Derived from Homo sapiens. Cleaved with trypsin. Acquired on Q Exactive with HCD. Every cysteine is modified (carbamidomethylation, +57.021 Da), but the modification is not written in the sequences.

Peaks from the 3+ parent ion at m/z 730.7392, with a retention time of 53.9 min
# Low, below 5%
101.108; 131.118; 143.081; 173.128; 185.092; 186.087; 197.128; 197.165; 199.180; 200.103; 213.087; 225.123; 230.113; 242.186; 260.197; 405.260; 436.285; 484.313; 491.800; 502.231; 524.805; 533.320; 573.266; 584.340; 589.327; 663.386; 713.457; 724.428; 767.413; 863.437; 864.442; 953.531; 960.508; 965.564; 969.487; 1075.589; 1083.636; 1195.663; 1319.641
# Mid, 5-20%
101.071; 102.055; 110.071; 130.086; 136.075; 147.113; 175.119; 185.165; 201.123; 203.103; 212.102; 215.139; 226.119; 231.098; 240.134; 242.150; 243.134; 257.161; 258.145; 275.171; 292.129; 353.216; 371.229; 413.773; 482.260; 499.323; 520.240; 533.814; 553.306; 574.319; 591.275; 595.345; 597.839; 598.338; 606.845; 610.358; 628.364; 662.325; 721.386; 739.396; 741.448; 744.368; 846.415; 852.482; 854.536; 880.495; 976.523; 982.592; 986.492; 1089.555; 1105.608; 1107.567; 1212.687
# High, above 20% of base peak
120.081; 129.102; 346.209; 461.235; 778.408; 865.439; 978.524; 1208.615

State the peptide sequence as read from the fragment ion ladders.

The precursor at m/z 730.7392 with charge 3+ has a neutral mass of 2189.196 Da.

y ladder (C-terminus first), start = water + proton (19.018):
y1 147.113: +128.095 = K
y2 275.171: +128.058 = Q
y3 346.209: +71.038 = A
y4 461.235: +115.026 = D
y5 574.319: +113.084 = L/I
y6 721.386: +147.067 = F
y7 778.408: +57.022 = G
y8 865.439: +87.031 = S
y9 978.524: +113.085 = L/I
y10 1107.567: +129.043 = E
y11 1208.615: +101.048 = T
Spacing between the final y ion and MH+: 981.59 = a gap (residues unknown)

From a start of one proton (1.007), the b ions read from the N-terminal end:
b2 258.145: +257.138 = tentatively E + K, or R + T, order unknown
b3 371.229: +113.084 = L/I
b4 499.323: +128.094 = K
b5 628.364: +129.041 = E
b6 741.448: +113.084 = L/I
b7 854.536: +113.088 = L/I
b8 982.592: +128.056 = Q
b9 1083.636: +101.044 = T
b10 1212.687: +129.051 = E

These steps get as far as [257.138]LKELLQTELSGFLDAQK, leaving the gaps open. L is written for L/I.

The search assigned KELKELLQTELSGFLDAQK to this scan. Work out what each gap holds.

The gap of 257.138 is KE, calculated 257.138.
Whole peptide: calculated 2189.194 Da, measured 2189.196.

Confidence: confident, 99%
Interpreted peaks: imm Q 101.07, a1 101.11, imm E 102.06, imm F 120.08, y1-H2O 129.10, y1-NH3 130.09, y1 147.11, internal-LS-CO 173.13, internal-AQ 200.10, internal-LS 201.12, internal-TE-CO 203.10, internal-QT-H2O 212.10, internal-TE-H2O 213.09, internal-EL-CO 215.14, internal-EL-H2O 225.12, internal-QT 230.11, internal-TE 231.10, b2-H2O 240.13, internal-LQ 242.15, internal-LK 242.19, internal-EL 243.13, y2-H2O 257.16, b2 258.15, y2 275.17, internal-SGF 292.13, y3 346.21, b3-H2O 353.22, b3 371.23, y4 461.24, internal-LKEL 484.31, b8 2+ 491.80, b4 499.32, b9-H2O 2+ 533.32, b9-NH3 2+ 533.81, y5 574.32, b10-H2O 2+ 597.84, b10-H2O 2+ 13C 598.34, b10 2+ 606.85, b5-H2O 610.36, b5 628.36, b11 2+ 663.39, a6 713.46, y6 721.39, b6-NH3 724.43, b6 741.45, y7 778.41, b7 854.54, y8 865.44, y9-H2O 960.51, b8-NH3 965.56, y9 978.52, b8 982.59, b9 1083.64, y10-H2O 1089.56, y10 1107.57, b10-NH3 1195.66, y11 1208.62, b10 1212.69, y12-NH3 1319.64